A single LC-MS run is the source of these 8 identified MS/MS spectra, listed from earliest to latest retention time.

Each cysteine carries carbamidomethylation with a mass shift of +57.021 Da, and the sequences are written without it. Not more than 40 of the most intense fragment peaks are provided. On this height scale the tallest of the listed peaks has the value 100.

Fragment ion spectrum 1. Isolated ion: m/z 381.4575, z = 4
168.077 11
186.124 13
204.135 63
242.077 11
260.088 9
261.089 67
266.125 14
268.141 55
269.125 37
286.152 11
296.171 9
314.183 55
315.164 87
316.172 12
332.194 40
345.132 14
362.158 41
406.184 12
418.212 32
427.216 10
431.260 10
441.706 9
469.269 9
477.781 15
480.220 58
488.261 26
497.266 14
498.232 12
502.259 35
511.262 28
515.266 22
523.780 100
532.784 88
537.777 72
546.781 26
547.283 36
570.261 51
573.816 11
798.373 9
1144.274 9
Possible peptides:
1. ERPDAQRPAAVQGK, almost certain, 99%
Modifications: none
Assigned peaks:
186.124  y2-H2O
204.135  y2
268.141  b2-H2O
269.125  b2-NH3
286.152  b2
314.183  y3-H2O
315.164  y3-NH3
332.194  y3
418.212  b7-H2O^2
427.216  b7^2
431.260  y4
469.269  y9-NH3^2
477.781  y9^2
480.220  b4-H2O
498.232  b4
502.259  b9-H2O^2
511.262  b9^2
537.777  b10-H2O^2
546.781  b10^2

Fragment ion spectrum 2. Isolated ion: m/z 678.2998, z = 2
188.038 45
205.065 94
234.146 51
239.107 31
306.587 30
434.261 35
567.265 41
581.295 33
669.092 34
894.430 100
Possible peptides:
1. GM[Oxidation]QEGNAAM[Oxidation]SISK, highly likely, 90%
Modifications: oxidation on M2 and oxidation on M9
Assigned peaks:
205.065  b2
234.146  y2
434.261  y4
567.265  y11-H2O^2
581.295  y5
894.430  y9

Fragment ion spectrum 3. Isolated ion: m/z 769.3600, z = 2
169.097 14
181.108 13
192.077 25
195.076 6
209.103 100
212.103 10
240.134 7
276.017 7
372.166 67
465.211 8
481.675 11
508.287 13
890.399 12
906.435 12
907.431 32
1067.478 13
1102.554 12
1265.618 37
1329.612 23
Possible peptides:
1. AHYVLM[Oxidation]NVECSAK, highly likely, 90%
Modifications: oxidation on M6
Assigned peaks:
181.108  a2
209.103  b2
372.166  b3
465.211  y4
890.399  y8-CH4SO
1067.478  y9
1102.554  y10-CH4SO
1265.618  y11-CH4SO
1329.612  y11

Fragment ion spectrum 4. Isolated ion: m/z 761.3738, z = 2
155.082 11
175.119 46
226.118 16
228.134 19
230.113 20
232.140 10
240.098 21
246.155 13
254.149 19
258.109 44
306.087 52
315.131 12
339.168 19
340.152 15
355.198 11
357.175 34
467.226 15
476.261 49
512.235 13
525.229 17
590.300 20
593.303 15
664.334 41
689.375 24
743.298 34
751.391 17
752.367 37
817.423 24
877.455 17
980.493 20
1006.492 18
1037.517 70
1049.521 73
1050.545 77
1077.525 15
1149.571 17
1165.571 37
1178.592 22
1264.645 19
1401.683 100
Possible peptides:
1. QEVQGYQVNPFGR, almost certain, 99%
Modifications: none
Assigned peaks:
175.119  y1
228.134  internal VQ
230.113  a2
232.140  y2
240.098  b2-H2O
258.109  b2
339.168  b3-H2O
340.152  b3-NH3
357.175  b3
467.226  b4-H2O
476.261  y4
525.229  b5-NH3
590.300  y5
689.375  y6
752.367  precursor-H2O^2
817.423  y7
980.493  y8
1037.517  y9
1165.571  y10
1264.645  y11
Probably mixed in: ATVATAENVAAFEAR/2 at m/z 760.89, with y2 246.155, y5 593.303, y8 877.455, y9 1006.492, y10 1077.525

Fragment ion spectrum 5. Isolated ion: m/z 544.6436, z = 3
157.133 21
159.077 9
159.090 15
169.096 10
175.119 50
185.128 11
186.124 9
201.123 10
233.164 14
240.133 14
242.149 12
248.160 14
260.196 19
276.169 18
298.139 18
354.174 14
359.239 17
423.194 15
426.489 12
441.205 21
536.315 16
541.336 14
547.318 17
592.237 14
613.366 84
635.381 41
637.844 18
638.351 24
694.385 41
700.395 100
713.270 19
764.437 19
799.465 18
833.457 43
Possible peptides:
1. FKLFPAEVSGGPAALK, highly likely, 90%
Modifications: none
Assigned peaks:
186.124  b3-H2O^2
240.133  internal PAA
260.196  y2
276.169  b2
298.139  internal PAE
536.315  b4
613.366  y7
700.395  y8
799.465  y9
833.457  b7

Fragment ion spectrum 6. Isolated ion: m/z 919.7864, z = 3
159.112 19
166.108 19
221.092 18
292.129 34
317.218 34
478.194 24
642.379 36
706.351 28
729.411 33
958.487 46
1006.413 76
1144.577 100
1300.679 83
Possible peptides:
1. YGAADGNGHYPLLQGVSVNDSPLDGIK, highly likely, 90%
Modifications: none
Assigned peaks:
159.112  y3^2
221.092  b2
292.129  b3
317.218  y3
478.194  b5
642.379  y6
706.351  y14-NH3^2
729.411  y7
958.487  y9
1006.413  b10
1144.577  y11
1300.679  y13

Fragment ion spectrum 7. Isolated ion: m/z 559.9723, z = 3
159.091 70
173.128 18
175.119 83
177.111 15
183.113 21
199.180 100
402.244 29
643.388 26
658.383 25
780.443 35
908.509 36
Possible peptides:
1. LLEDWLQHLQNLR, highly likely, 90%
Modifications: none
Assigned peaks:
159.091  immonium W
175.119  y1
199.180  a2
402.244  y3
643.388  y5
780.443  y6
908.509  y7

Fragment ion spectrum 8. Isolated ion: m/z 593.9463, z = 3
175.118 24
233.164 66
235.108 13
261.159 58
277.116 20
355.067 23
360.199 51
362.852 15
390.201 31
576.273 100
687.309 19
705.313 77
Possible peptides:
1. LFELFDFYESEANR, highly likely, 90%
Modifications: none
Assigned peaks:
175.118  y1
233.164  a2
261.159  b2
277.116  internal FE
360.199  y3
390.201  b3
576.273  y5
687.309  y6-H2O
705.313  y6

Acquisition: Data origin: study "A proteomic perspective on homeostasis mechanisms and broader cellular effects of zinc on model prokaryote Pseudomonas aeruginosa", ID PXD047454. Taxon: Pseudomonas aeruginosa PAO1. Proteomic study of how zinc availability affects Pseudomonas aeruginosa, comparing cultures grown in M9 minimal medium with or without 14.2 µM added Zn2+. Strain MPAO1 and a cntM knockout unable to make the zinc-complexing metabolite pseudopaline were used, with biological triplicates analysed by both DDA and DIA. Experimental condition: material: cells; medium: M9 minimal medium; time: 16 h (mid-log phase). The proteins underwent trypsin digestion. Instrument used: Q Exactive.